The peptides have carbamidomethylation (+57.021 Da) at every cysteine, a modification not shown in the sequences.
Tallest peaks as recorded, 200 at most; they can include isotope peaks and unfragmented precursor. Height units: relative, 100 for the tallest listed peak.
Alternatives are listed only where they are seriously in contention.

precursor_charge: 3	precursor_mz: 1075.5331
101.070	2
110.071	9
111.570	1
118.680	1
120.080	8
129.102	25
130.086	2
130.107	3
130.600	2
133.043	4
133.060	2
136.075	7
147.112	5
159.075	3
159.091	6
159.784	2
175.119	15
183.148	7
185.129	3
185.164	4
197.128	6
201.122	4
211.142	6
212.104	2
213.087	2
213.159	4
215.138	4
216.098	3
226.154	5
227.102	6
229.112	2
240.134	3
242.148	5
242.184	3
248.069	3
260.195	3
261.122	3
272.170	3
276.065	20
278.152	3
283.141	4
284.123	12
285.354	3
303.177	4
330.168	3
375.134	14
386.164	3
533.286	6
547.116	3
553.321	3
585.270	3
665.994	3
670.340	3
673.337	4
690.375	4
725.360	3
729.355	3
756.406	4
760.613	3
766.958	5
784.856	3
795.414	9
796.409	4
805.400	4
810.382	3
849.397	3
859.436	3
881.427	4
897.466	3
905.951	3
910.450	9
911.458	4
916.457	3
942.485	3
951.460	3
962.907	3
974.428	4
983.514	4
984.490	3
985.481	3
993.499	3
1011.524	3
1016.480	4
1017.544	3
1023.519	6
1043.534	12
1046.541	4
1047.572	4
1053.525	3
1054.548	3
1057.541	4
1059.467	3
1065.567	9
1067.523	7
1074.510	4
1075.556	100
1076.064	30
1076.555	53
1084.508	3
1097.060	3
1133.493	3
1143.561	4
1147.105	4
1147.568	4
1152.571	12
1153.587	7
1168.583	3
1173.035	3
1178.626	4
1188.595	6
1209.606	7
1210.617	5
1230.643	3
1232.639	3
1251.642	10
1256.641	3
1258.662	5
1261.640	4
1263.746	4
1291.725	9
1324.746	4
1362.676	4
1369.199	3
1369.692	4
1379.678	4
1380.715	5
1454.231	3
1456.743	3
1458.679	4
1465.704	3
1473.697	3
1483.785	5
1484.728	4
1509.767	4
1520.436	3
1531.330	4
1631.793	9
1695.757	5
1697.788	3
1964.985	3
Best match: DCVISELDTKVSQLQEQVELDQNHLQR
Reliability: near certain
PTMs: only the fixed ones
Molecular formula: C134H222N40O50S
Calculated mass: 3223.5779 Da
Share of listed intensity explained: 20%
Bond coverage: 14 of 26
Order not fixed by the main ion series: D1-C2, S5-D8, T9-V11, S12-E16, Q22-N23, H24-L25
Matched peaks: 175.12 y1, 303.18 y2, 553.32 y4, 795.41 y6, 910.45 y7, 1023.52 y8, 1152.57 y9, 1251.64 y10, 1379.68 y11, 1964.99 y16, 1147.11 y19(2+), 1369.20 y23(2+), 276.07 b2, 375.13 b3, 1362.68 y11-NH3, 810.38 y13-NH3(2+), 1458.68 b13-NH3, 729.36 b13-H2O(2+), 248.07 a2, 330.17 ISE internal, 386.16 QEQ internal, 101.07 Imm-Q, 110.07 Imm-H, 133.04 Imm-C(cam), 911.46 y7 iso1, 1369.69 y23(2+) iso1

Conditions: For these spectra the fragmentation method was HCD. The peptides are synthetic standards.